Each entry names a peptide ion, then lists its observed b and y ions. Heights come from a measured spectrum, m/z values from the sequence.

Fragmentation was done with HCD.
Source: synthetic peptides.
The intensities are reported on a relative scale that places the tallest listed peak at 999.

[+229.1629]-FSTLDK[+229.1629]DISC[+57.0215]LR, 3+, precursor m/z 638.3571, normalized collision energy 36
175.119	380 y1,
288.203	50 y2,
377.239	160 b1,
448.234	30 y3,
464.271	90 b2,
535.266	90 y4,
560.821	759 y7 2+,
565.318	120 b3,
575.847	80 b6 2+,
618.334	70 y8 2+,
633.361	999 b7 2+,
648.350	639 y5,
674.876	60 y9 2+,
678.402	60 b4,
689.903	200 b8 2+,
725.400	90 y10 2+,
733.419	210 b9 2+,
763.377	70 y6,
768.916	300 y11 2+,
793.429	410 b5,
813.434	200 b10 2+,
869.976	330 b11 2+,
1120.635	30 y7,
1235.661	30 y8,
1348.746	10 y9,
1536.825	10 y11

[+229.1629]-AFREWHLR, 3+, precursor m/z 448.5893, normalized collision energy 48
175.119	999 y1,
213.135	60 y3 2+,
288.203	290 y2,
301.207	609 b1,
302.692	170 b3 2+,
367.213	90 b4 2+,
425.262	230 y3,
448.276	220 b2,
460.253	20 b5 2+,
522.280	20 y7 2+,
528.782	10 b6 2+,
604.377	20 b3,
611.341	120 y4,
740.384	70 y5,
919.499	20 b5

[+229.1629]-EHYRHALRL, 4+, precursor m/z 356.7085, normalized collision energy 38
132.102	26 y1,
288.203	683 y2,
305.195	158 y5 2+,
355.874	79 y8 3+,
359.213	999 b1,
383.246	105 y6 2+,
401.287	473 y3,
464.777	368 y7 2+,
472.324	526 y4,
476.751	210 b5 2+,
496.272	447 b2,
512.270	53 b6 2+,
533.307	79 y8 2+,
609.383	184 y5,
659.335	53 b3

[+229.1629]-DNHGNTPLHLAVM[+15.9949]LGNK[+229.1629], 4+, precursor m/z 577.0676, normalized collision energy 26
245.663	10 y2 2+,
274.174	10 y3 2+,
298.653	80 b3 2+,
327.164	80 b4 2+,
330.716	50 y4 2+,
345.197	60 b1,
376.276	140 y1,
384.185	100 b5 2+,
404.233	80 y5 2+,
405.874	120 b9 3+,
434.709	90 b6 2+,
443.568	140 b10 3+,
453.768	50 y6 2+,
459.240	20 b2,
467.247	370 b11 3+,
490.319	270 y2,
500.270	320 b12 3+,
539.778	50 b8 2+,
545.828	20 y8 2+,
547.340	619 y3,
549.282	999 b13 3+,
586.977	100 b14 3+,
596.299	30 b3,
605.984	110 b15 3+,
608.307	160 b9 2+,
614.358	10 y9 2+,
643.998	30 b16 3+,
654.358	30 y16 3+,
660.424	280 y4,
664.849	90 b10 2+,
700.368	190 b11 2+,
719.426	60 y11 2+,
749.902	150 b12 2+,
769.950	20 y12 2+,
807.460	80 y5,
823.420	200 b13 2+,
826.971	30 y13 2+,
855.482	40 y14 2+,
879.962	10 b14 2+,
906.528	30 y6,
908.472	10 b15 2+,
977.565	10 y7

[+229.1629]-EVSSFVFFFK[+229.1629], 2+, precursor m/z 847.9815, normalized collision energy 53
359.213	999 b1,
376.276	140 y1,
458.281	250 b2,
523.344	50 y2,
545.313	260 b3,
632.345	260 b4,
670.413	20 y3,
779.414	90 b5,
878.482	20 b6

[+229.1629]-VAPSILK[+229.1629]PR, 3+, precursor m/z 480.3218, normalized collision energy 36
175.119	260 y1,
272.172	340 y2,
315.218	50 y3 2+,
329.239	390 b1,
371.760	90 y4 2+,
400.276	599 b2,
428.303	50 y5 2+,
471.819	30 y6 2+,
497.328	10 b3,
520.345	879 y7 2+,
555.863	999 y8 2+,
584.397	889 b7 2+,
629.430	100 y3,
697.445	330 b5,
742.514	150 y4,
810.529	90 b6,
855.598	50 y5,
942.630	100 y6,
1039.682	340 y7,
1110.720	150 y8

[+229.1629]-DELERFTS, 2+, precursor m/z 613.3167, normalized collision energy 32
207.098	247 y2,
345.197	382 b1,
436.737	999 b5 2+,
474.240	370 b2,
510.267	528 y4,
560.795	707 b7 2+,
587.324	741 b3,
716.366	707 b4,
752.394	404 y6,
881.436	707 y7

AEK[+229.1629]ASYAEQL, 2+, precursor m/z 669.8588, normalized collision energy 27
132.102	50 y1,
201.087	260 b2,
260.160	679 y2,
389.203	160 y3,
440.242	200 b6 2+,
460.240	80 y4,
475.761	280 b7 2+,
540.282	480 b8 2+,
558.345	270 b3,
604.311	899 b9 2+,
623.304	60 y5,
629.382	310 b4,
716.414	320 b5,
879.477	729 b6,
950.514	699 b7,
1079.557	999 b8

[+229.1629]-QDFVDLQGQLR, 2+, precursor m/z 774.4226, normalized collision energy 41
175.119	639 y1,
288.203	110 y2,
358.229	330 b1,
416.262	50 y3,
473.256	969 b2,
601.342	80 y5,
620.324	490 b3,
714.426	999 y6,
719.393	200 b4,
829.453	110 y7,
834.419	939 b5,
928.521	60 y8,
947.504	130 b6,
1075.589	320 y9,
1132.584	40 b8,
1190.616	90 y10,
1260.642	10 b9